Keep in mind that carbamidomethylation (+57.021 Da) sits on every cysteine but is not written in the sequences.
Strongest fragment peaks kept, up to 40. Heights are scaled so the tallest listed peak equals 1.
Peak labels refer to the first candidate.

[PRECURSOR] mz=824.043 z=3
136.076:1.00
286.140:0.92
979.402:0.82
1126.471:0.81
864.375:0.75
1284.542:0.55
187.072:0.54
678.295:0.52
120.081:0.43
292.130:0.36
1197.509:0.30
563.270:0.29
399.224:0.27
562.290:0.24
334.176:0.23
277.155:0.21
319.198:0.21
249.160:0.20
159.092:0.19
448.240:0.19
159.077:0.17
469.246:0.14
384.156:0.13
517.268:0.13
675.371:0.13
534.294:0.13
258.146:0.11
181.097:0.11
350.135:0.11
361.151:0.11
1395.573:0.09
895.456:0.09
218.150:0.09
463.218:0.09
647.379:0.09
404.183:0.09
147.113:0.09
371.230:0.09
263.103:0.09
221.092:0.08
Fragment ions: 147.11 y1 | 218.15 y2 | 319.20 y3 | 448.24 y4 | 563.27 y5 | 678.30 y6 | 864.38 y7 | 979.40 y8 | 1126.47 y9 | 1197.51 y10 | 1284.54 y11 | 187.07 b2 | 286.14 b3 | 399.22 b4 | 562.29 b5 | 675.37 b6 | 895.46 b8 | 1395.57 y12-NH3 | 159.08 a2 | 258.15 a3 | 371.23 a4 | 534.29 a5 | 647.38 a6 | 221.09 internal GY | 249.16 internal LY-CO | 263.10 internal FD | 277.16 internal LY | 292.13 internal YQ | 334.18 internal YLG | 384.16 internal GYY | 120.08 immonium F | 136.08 immonium Y | 159.09 immonium W
Sequence: GEVLYLGYYQSAFDWDDETAK [secure, 99%]
PTMs: none
Monoisotopic mass: 2469.1012 Da

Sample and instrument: Sample organism: Homo sapiens. Proteolytic enzyme: trypsin. Fragmentation was done with HCD.